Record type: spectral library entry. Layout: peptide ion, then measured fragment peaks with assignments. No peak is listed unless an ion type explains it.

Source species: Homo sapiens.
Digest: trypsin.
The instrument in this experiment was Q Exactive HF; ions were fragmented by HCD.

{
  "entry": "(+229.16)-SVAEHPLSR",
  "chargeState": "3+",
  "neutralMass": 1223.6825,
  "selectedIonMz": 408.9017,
  "peak_list": {"102.055": [7, "immonium E"],"110.072": [100, "immonium H"],"112.087": [3, "immonium R-17"],"158.092": [3, "y1-17"],"175.119": [12, "y1"],"183.149": [12, "internal-PL-28"],"211.144": [5, "internal-PL"],"230.170": [26, "intact tag"],"235.119": [1, "internal-HP"],"236.647": [11, "y4^2"],"245.124": [5, "y2-17"],"249.098": [2, "internal-EH-18"],"262.150": [9, "y2"],"267.109": [2, "internal-EH"],"289.207": [2, "a1"],"298.176": [2, "internal-PLS"],"305.177": [2, "y5^2"],"317.202": [31, "b1"],"358.207": [2, "y3-17"],"375.235": [14, "y3"],"377.208": [6, "b5^2"],"388.275": [5, "a2"],"398.260": [2, "b2-18"],"416.270": [19, "b2"],"454.277": [3, "y4-18"],"455.260": [6, "y4-17"],"459.312": [5, "a3"],"472.288": [51, "y4"],"487.307": [32, "b3"],"588.355": [15, "a4"],"609.347": [3, "y5"],"616.350": [45, "b4"],"725.416": [2, "a5"],"753.406": [2, "b5"]}
}
Confidence: very strong